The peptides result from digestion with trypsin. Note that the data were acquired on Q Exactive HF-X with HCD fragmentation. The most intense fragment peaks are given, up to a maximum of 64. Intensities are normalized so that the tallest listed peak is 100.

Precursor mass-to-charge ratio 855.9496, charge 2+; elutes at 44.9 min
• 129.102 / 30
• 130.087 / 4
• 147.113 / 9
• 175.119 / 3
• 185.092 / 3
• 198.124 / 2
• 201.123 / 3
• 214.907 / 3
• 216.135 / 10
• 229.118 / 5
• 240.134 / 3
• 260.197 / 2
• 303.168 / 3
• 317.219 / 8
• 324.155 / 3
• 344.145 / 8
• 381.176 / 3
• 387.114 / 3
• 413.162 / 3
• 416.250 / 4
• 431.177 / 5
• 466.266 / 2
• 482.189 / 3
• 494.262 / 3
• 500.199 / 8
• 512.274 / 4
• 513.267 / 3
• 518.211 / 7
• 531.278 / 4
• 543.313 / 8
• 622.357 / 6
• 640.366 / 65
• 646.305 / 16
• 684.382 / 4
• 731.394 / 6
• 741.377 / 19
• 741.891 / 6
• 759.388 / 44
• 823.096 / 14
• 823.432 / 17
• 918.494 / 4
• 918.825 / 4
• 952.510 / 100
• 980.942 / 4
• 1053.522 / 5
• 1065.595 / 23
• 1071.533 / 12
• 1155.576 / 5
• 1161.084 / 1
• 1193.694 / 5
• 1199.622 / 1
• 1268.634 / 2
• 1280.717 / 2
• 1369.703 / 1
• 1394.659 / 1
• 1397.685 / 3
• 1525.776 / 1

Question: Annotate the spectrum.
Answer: 147.113 = y1; 260.197 = y2; 317.219 = y3; 543.313 = y5; 640.366 = y6; 952.510 = y9; 1065.595 = y10; 1193.694 = y11; 1280.717 = y12; 684.382 = y13^2; 741.891 = y14^2; 229.118 = b2; 344.145 = b3; 431.177 = b4; 518.211 = b5; 646.305 = b6; 759.388 = b7; 1071.533 = b10; 129.102 = y1-18; 130.087 = y1-17; 622.357 = y6-18; 413.162 = b4-18; 500.199 = b5-18; 741.377 = b7-18; 1053.522 = b10-18; 201.123 = a2; 731.394 = a7; 185.092 = PS internal; 198.124 = SK-18 internal; 216.135 = SK internal; 303.168 = SSK internal; 324.155 = PPE internal; 381.176 = PPEG internal; 416.250 = SSKL internal; 494.262 = PPEGL internal

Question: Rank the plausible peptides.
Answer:
1. LDDSSKLPSQPPEGLK [0.99]

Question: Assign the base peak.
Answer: m/z 952.510 is y9: the last 9 residues (PSQPPEGLK), charge 1+.

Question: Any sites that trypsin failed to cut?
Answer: No cut occurred after K6, so the count is 1.

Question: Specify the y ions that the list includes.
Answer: y1, y2, y3, y5, y6, y9, y10, y11, y12, y13 and y14.

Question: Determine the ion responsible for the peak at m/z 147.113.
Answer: m/z: 147.113 | Ion: y1 | Description: the last residue (K), charge 1+